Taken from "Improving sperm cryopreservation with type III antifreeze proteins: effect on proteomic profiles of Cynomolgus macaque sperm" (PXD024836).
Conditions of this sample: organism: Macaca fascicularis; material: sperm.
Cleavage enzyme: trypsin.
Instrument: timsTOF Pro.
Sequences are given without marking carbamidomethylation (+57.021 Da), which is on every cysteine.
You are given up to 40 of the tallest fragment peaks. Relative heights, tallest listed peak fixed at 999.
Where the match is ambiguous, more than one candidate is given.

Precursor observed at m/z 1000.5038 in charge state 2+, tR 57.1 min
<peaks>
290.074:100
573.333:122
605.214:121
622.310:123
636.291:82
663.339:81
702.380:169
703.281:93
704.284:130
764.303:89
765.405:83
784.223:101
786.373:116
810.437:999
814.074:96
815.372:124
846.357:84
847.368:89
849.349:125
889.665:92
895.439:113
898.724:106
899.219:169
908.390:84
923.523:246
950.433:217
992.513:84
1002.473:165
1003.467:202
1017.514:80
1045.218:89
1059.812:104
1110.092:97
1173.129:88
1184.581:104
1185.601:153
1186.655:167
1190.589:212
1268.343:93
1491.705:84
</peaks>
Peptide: no reliable match
Neutral mass: 1998.993 Da